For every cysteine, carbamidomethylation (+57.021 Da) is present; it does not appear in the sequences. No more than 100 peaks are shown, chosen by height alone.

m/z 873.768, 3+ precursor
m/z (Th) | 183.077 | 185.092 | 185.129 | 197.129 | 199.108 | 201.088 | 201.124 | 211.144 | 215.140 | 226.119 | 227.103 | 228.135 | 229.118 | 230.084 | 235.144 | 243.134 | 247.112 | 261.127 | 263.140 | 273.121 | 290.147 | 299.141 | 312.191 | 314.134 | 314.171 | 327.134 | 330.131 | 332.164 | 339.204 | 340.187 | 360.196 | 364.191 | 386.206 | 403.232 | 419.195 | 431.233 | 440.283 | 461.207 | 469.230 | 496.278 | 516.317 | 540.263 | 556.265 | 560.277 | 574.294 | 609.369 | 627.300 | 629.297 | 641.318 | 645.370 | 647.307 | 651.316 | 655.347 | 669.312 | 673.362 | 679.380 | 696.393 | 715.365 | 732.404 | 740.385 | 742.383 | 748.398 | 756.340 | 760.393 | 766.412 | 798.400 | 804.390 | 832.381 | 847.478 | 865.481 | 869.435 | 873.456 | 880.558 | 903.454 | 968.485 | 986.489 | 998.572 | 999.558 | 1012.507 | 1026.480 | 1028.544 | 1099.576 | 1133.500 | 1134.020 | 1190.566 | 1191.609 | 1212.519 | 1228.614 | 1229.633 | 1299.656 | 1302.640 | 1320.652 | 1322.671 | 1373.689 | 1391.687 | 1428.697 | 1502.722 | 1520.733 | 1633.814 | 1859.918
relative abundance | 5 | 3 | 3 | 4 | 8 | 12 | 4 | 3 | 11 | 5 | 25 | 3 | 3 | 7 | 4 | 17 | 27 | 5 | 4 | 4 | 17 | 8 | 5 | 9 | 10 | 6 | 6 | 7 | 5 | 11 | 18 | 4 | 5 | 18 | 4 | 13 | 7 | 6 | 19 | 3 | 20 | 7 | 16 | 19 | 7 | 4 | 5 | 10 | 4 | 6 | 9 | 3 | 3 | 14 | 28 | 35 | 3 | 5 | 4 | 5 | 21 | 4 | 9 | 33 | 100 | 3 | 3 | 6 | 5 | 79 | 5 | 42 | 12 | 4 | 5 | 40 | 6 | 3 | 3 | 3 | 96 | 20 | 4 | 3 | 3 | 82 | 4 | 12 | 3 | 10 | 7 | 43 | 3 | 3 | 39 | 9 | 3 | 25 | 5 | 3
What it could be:
  VM[Oxidation]IAELSPEIEAEYYVSYLLDR (confident, 99%)
Molecular formula: C119H183N25O39S | Monoisotopic mass: 2618.2826 Da | Backbone bonds with an ion: 18 of 21 | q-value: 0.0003 | Species: Streptomyces rimosus
Explained peaks:
  183.08 internal AE-H2O
  185.09 internal SP
  185.13 internal IA
  199.11 internal PE-CO
  201.09 internal AE
  201.12 internal LS
  215.14 internal EL-CO
  227.10 internal PE
  229.12 internal LD
  235.14 internal YV-CO
  243.13 internal EL
  247.11 b2+
  261.13 internal M[Oxidation]I
  263.14 internal YV
  273.12 y2-NH3+
  290.15 y2+
  299.14 internal YY-CO
  314.13 internal SPE
  314.17 internal IAE
  327.13 internal YY
  330.13 internal EAE
  332.16 internal M[Oxidation]IA
  340.19 internal PEI
  360.20 b3+
  364.19 internal SYL
  386.21 y3-NH3+
  403.23 y3+
  431.23 b4+
  461.21 internal M[Oxidation]IAE
  469.23 internal PEIE
  496.28 b5-CH4SO+
  516.32 y4+
  560.28 b5+
  645.37 a6+
  655.35 b6-H2O+
  669.31 internal PEIEAE
  673.36 b6+
  679.38 y5+
  696.39 b7-CH4SO+
  742.38 b7-H2O+
  748.40 y6-H2O+
  760.39 b7+
  766.41 y6+
  847.48 y7-H2O+
  865.48 y7+
  968.49 b9-H2O+
  986.49 b9+
  1028.54 y8+
  1099.58 b10+
  1191.61 y9+
  1228.61 b11+
  1299.66 b12+
  1302.64 y10-H2O+
  1320.65 y10+
  1373.69 y11-H2O+
  1391.69 y11+
  1428.70 b13+
  1502.72 y12-H2O+
  1520.73 y12+
  1633.81 y13+
  1859.92 y15+

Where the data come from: Sampled organism(s): Streptomyces rimosus subsp. rimosus. The sample: material: cells. Enzymatic digestion was performed using trypsin. Acquisition was done on Q Exactive HF. Note that fragments of known charge are reported as if singly charged.